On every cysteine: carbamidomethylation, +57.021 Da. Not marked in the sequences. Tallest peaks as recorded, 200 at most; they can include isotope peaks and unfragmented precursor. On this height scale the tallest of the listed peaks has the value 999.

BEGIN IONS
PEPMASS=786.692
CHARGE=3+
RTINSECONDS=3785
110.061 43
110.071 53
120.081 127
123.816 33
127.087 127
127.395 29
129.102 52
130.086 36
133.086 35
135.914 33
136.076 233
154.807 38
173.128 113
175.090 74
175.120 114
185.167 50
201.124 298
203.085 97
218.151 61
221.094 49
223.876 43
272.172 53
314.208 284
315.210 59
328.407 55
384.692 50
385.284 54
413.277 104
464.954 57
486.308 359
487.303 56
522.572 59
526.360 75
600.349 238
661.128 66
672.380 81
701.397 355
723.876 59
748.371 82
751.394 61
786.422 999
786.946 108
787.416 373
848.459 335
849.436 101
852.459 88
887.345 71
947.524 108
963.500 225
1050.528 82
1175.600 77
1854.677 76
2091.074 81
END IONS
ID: AMYDLNMNGPSNSDFTNPLTR, 90%
PTMs: none | Molecular formula: C99H152N28O35S2 | Calculated monoisotopic mass: 2357.0416 Da | Intensity explained: 34% | Taxon: Homo sapiens | Measured neutral mass: 2357.054 Da
Fragment ions: {"120.08": "F immonium", "136.08": "Y immonium", "175.09": "a2", "175.12": "y1", "203.09": "b2", "486.31": "y4", "600.35": "y5", "701.40": "y6", "848.46": "y7", "963.50": "y8", "1050.53": "y9"}

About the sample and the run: The sample was obtained from Homo sapiens. Cleavage enzyme: trypsin. The experiment used HCD for fragmentation.